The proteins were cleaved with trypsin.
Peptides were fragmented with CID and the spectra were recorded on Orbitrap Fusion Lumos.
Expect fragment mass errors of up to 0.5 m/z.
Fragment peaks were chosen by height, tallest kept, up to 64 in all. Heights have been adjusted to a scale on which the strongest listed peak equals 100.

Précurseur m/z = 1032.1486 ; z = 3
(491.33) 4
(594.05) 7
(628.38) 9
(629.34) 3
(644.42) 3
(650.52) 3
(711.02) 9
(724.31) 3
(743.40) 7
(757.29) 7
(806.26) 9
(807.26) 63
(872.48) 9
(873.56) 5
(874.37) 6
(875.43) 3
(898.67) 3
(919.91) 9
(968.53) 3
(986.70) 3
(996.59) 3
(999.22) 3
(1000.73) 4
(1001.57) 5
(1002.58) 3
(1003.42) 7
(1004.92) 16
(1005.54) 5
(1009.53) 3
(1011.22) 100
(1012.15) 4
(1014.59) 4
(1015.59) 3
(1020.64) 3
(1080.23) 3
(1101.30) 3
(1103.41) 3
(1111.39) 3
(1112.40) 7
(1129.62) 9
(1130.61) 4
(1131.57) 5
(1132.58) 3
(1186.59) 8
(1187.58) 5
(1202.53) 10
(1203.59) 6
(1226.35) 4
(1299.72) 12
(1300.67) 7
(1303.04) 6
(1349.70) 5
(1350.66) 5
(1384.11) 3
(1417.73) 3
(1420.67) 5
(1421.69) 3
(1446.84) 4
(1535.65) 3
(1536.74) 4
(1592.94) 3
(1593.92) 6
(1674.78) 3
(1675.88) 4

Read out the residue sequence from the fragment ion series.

The neutral mass of the precursor (m/z 1032.1486, 3+) is 3093.424 Da.

y series from the C-terminal end, starting value H2O + H+ (19.018):
y? 491.33: +472.31 = a gap (could be D + K(+229.16), in either order)
y? 628.38: +137.05 = H
y? 743.40: +115.02 = D
y? 874.37: +130.97 = M
y? 1003.42: +129.05 = E
y? 1131.57: +128.15 = Q
y? 1202.53: +70.96 = A
y? 1349.70: +147.17 = F
y? 1420.67: +70.97 = A
y? 1535.65: +114.98 = D
The whole peptide (MH+) lies 1558.78 above the last y ion, matching a gap of unknown composition

b-ion ladder, read starting at the N-terminus, from a single proton (1.007):
b? 644.42: +643.41 = a gap (could be G + K(+229.16), after taking off the terminal +229.16, in either order)
b? 872.48: +228.06 = a gap (could be D + L/I, or E + V, or M + P, or N + N, in either order)
b? 1001.57: +129.09 = E
b? 1129.62: +128.05 = Q
b? 1186.59: +56.97 = G
b? 1299.72: +113.13 = L/I
b? 1446.84: +147.12 = tentatively F, or M(+15.99)
b? 1674.78: +227.94 = a gap (could be D + L/I, or E + V, or M + P, or N + N, in either order)

The complement of y 1535.65 lies 112.95 from b 1446.84: L/I

Result: <643.41><228.06>EQGL<147.12>LDAFAQEMDH<472.31>, incomplete where a mass is shown. Mass does not tell L from I, so L stands for either.

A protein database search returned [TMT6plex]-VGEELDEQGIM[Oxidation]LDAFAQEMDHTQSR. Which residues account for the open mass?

The gap of 643.41 is [TMT6plex]-VGEE, calculated 643.338.
The gap of 228.06 is LD, calculated 228.111.
The gap of 147.12 is M[Oxidation], calculated 147.035.
The gap of 472.31 is TQSR, calculated 472.239.
Whole peptide: calculated 3093.422 Da, measured 3093.424.

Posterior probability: 99%
Identified fragments: 1299.72 is b10 | 1202.53 is y10 | 872.48 is b6 | 1129.62 is b8 | 711.02 is y12++ | 628.38 is y5 | 1186.59 is b9 | 1003.42 is y8 | 1300.67 is b10 isotope | 743.40 is y6 | 874.37 is y7 | 1203.59 is y10 isotope | 1350.66 is y11 isotope | 1349.70 is y11 | 1001.57 is b7 | 1187.58 is b9 isotope | 1131.57 is y9 | 1420.67 is y12 | 1446.84 is b11 | 1675.88 is b13 isotope | 1130.61 is b8 isotope | 491.33 is y4 | 1674.78 is b13 | 1421.69 is y12 isotope | 1002.58 is b7 isotope | 1535.65 is y13 | 629.34 is y5 isotope | 875.43 is y7 isotope | 644.42 is b4 | 1132.58 is y9 isotope